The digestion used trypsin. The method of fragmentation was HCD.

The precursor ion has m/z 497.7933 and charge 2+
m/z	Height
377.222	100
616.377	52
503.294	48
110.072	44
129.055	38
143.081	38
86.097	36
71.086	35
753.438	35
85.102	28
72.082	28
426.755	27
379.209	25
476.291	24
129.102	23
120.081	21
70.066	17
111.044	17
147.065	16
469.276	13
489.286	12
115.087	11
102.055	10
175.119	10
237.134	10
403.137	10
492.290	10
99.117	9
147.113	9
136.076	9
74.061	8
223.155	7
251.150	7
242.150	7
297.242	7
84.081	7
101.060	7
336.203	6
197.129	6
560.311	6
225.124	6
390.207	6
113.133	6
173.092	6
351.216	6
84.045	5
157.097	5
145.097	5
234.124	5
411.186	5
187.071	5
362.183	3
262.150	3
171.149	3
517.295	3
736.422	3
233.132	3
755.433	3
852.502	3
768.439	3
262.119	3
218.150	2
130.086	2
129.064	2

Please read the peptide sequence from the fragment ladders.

The precursor is at m/z 497.7933, its charge is 2+, and its neutral mass is 993.572 Da.

y ions, from the C-terminus, starting at water plus a proton (19.018):
y1 175.119: +156.101 = R
y2 262.150: +87.031 = S
y3 390.207: +128.057 = Q
y4 503.294: +113.087 = L/I
y5 616.377: +113.083 = L/I
y6 753.438: +137.061 = H
y7 852.502: +99.064 = V
Subtracting the last y ion from MH+: 142.08 = a gap consistent with A + A

b ladder (N-terminus first), start = proton (1.007):
b(n) 143.081: +142.074 = a gap consistent with A + A
b(n) 242.150: +99.069 = V
b(n) 379.209: +137.059 = H
b(n) 492.290: +113.081 = L/I

Partial sequence: (142.074 Da)VHLLQSR. Mass does not tell L from I, so L stands for either.

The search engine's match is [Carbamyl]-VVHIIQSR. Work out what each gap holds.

- [Carbamyl]-V: calculated 142.074, observed 142.074
Its calculated mass is 993.572 Da, and the precursor gives 993.572.

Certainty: 99%
Peak annotations:
* 175.12 = y1 +R
* 262.15 = y2 +S
* 390.21 = y3 +Q
* 503.29 = y4 +I
* 616.38 = y5 +I
* 753.44 = y6 +H
* 377.22 = y6²⁺
* 852.50 = y7 +V
* 426.76 = y7²⁺
* 143.08 = b1 +[Carbamyl]-V
* 242.15 = b2 +V
* 379.21 = b3 +H
* 492.29 = b4 +I
* 115.09 = a1
* 351.22 = a3
* 223.16 = int(HI-CO)
* 237.13 = int(VH)
* 251.15 = int(HI)
* 72.08 = V immonium
* 84.05 = Q-NH3 immonium
* 86.10 = L/I immonium
* 110.07 = H immonium